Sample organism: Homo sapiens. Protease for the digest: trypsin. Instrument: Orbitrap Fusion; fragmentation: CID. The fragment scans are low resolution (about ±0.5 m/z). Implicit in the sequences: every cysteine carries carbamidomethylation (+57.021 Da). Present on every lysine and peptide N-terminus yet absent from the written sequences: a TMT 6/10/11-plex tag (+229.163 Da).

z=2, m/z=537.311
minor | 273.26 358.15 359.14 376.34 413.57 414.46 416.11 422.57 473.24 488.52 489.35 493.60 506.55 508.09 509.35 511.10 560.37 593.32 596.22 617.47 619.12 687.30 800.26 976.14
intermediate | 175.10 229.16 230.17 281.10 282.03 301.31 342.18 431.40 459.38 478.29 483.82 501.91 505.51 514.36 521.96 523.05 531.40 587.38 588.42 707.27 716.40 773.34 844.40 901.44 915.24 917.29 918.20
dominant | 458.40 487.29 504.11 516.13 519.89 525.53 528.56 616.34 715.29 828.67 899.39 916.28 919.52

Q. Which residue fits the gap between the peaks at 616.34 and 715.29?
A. Difference 98.95, in line with valine (V) (residue mass 99.07).

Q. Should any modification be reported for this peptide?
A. Modifications to report: none.

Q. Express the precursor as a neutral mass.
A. 1072.607 Da, which is the difference m/z − 1.00728 multiplied by 2.

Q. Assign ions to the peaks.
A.
y1 +R: 175.10
y4 +VLA: 458.40
y5 +E: 587.38
y7 +GE: 773.34
b1 +A: 301.31
b2 +G: 358.15
b3 +E: 487.29
b4 +E: 616.34
b5 +V: 715.29
b6 +L: 828.67
b7 +A: 899.39
y2-NH3: 229.16
y3-NH3: 342.18
a1: 273.26
precursor-H2O++: 528.56
y5 isotope: 588.42
b4 isotope: 617.47

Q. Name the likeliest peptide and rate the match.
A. AGEEVLAR [highly likely, 90%]; alternatively QEEVLAR [less likely, 10%]
Different peptides fit this precursor.

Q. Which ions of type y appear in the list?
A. y1, y4, y5 and y7.

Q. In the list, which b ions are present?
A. b1, b2, b3, b4, b5, b6 and b7.